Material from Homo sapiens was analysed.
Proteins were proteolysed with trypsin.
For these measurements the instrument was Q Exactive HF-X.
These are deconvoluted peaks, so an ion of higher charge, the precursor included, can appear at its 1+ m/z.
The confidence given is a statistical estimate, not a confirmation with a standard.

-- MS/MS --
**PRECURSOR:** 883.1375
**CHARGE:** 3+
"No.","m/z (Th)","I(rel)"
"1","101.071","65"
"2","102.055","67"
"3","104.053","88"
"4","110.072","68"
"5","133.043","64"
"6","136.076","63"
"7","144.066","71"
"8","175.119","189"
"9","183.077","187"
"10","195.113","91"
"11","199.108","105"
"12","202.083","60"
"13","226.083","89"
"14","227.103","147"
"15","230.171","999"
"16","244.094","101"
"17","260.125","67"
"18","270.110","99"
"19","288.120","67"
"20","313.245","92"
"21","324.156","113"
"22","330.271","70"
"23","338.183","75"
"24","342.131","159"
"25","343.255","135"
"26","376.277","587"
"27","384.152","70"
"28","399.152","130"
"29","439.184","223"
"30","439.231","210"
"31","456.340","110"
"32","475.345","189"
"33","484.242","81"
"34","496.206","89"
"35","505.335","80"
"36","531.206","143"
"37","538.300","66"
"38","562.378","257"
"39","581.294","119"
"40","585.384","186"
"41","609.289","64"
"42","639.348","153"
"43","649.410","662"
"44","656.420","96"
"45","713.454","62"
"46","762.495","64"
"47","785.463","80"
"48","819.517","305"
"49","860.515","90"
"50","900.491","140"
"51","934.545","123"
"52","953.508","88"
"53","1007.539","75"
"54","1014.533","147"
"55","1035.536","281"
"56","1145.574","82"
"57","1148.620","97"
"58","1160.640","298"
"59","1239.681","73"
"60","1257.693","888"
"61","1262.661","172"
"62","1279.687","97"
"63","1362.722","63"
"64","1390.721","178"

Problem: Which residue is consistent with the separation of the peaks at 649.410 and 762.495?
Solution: The match is leucine or isoleucine (L/I): gap 113.085, residue mass 113.084.

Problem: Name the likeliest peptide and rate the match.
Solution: [+42.0106]-TGSNEFK[+229.1629]LNQPPEDGISSVK[+229.1629], probability 99%

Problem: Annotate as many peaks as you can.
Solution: 101.071 (immonium Q) | 102.055 (immonium E) | 144.066 (b1) | 183.077 (b2-H2O) | 195.113 (internal-PP) | 199.108 (internal-PE-CO) | 202.083 (internal-SN) | 226.083 (internal-NE-H2O) | 227.103 (internal-PE) | 230.171 (intact tag) | 244.094 (internal-NE) | 260.125 (a3) | 270.110 (b3-H2O) | 288.120 (b3) | 324.156 (internal-PPE) | 342.131 (internal-PED) | 376.277 (y1) | 384.152 (b4-H2O) | 399.152 (internal-PEDG) | 439.184 (internal-PPED) | 475.345 (y2) | 496.206 (internal-PPEDG) | 505.335 (internal-FK[+229.1629]) | 531.206 (b5) | 562.378 (y3) | 609.289 (internal-PPEDGI) | 649.410 (y4) | 713.454 (internal-K[+229.1629]LNQ) | 762.495 (y5) | 819.517 (y6) | 934.545 (y7) | 1007.539 (a7) | 1035.536 (b7) | 1148.620 (b8) | 1160.640 (y9) | 1239.681 (y10-H2O) | 1257.693 (y10) | 1262.661 (b9) | 1362.722 (a10) | 1390.721 (b10)

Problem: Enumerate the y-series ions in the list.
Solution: y1, y2, y3, y4, y5, y6, y7, y9 and y10.

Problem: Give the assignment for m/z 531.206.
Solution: m/z 531.206, ion b5, the first 5 residues (TGSNE), charge 1+.

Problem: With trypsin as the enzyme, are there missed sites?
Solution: The chain stayed uncut after K7, which makes 1.

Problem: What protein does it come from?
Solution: Mitotic checkpoint protein BUB3 (BUB3, O43684), residues 2 to 21.